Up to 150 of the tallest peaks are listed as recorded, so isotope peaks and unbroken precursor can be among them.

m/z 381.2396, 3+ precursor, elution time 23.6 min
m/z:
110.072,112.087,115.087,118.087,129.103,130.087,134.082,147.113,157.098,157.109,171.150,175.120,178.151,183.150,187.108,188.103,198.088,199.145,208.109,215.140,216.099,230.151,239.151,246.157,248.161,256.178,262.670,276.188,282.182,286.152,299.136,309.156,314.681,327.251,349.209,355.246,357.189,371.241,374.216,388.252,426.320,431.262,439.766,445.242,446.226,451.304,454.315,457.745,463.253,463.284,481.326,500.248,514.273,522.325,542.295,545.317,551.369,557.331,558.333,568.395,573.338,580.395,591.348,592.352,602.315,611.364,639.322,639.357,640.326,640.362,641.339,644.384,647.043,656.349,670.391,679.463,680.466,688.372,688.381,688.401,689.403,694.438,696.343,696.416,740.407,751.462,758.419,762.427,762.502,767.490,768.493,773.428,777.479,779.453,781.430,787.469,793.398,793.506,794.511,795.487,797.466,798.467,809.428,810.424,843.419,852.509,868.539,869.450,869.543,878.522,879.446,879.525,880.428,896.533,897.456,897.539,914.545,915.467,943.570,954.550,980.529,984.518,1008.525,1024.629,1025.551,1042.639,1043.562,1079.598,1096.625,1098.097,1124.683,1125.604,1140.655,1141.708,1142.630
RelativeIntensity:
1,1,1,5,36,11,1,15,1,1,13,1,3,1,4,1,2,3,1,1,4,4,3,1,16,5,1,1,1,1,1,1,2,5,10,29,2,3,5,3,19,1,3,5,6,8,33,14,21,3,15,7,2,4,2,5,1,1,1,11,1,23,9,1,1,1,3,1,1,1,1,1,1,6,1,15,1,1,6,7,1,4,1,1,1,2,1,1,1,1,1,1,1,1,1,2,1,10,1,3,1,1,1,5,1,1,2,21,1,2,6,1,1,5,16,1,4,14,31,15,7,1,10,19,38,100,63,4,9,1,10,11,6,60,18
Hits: {"VVRVPKNTTK": 0.99}
Modifications: none
Theoretical neutral mass: 1140.6979 Da
Precursor error: -0.8 ppm
Intensity explained: 53%
Protein's organism: Homo sapiens
Precursor neutral mass: 1140.697 Da
Assignments:
  112.087 imm R-NH3
  129.103 y1-H2O
  130.087 y1-NH3
  147.113 y1
  171.150 a2
  199.145 b2
  230.151 y2-H2O
  248.161 y2
  276.188 b5 2+
  327.251 a3
  349.209 y3
  355.246 b3
  388.252 b7-H2O 2+
  426.320 a4
  445.242 y4-H2O
  446.226 y4-NH3
  454.315 b4
  463.253 y4
  463.284 y8-H2O 2+
  481.326 internal RVPK
  542.295 internal PKNTT
  551.369 b5
  573.338 y5-H2O
  591.348 y5
  592.352 y5 13C
  670.391 y6-H2O
  679.463 b6
  680.466 b6 13C
  688.401 y6
  689.403 y6 13C
  787.469 y7
  793.506 b7
  794.511 b7 13C
  943.570 y8
  1024.629 y9-H2O
  1042.639 y9
  1141.708 prec

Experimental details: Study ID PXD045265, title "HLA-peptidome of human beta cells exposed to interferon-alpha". Species: Homo sapiens. Immunopeptidomics of the human ECN90 beta-cell line, resting or exposed to interferon-alpha, to see how the cytokine changes the HLA class I peptide repertoire. Only interferon-alpha-treated runs are present in this subset, with biological replicates split into odd and even HPLC fractions. Experimental condition: strain: ECN90 beta-cell line; material: pancreatic beta cells; treatment: interferon-alpha; fraction: odd HPLC fractions pool. Take into account that no protease digestion was applied to these peptides. Instrument = Q Exactive HF.